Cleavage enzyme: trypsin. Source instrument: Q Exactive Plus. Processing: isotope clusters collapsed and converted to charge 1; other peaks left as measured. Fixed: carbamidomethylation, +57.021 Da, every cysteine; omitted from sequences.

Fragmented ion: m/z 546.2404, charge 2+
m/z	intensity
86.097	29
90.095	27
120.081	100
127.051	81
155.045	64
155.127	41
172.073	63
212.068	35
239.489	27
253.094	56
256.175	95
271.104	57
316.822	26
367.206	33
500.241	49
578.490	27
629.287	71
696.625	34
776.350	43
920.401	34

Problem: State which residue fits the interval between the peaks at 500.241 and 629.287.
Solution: A gap of 129.046 fits glutamate (E), residue mass 129.043.

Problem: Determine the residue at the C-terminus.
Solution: Residue: lysine (K).

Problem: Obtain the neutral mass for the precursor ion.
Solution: Take the m/z, subtract 1.00728, multiply what remains by 2, and you get 1090.466 Da.

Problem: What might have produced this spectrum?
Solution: GNGSFEDETK(+8.01) - 99%

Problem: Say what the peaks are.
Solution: 155.127: y1 | 256.175: y2 | 500.241: y4 | 629.287: y5 | 776.350: y6 | 920.401: y8 | 172.073: b2 | 367.206: y3-H2O | 155.045: b2-NH3 | 212.068: b3-NH3 | 120.081: imm F

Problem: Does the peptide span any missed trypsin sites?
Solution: The peptide contains none.

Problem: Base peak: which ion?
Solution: m/z: 120.081 | Ion: imm F | Description: the immonium ion of phenylalanine

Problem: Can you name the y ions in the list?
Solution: y1, y2, y4, y5, y6 and y8.

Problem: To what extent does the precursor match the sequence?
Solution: Calc. m/z 546.2402, error +0.4 ppm.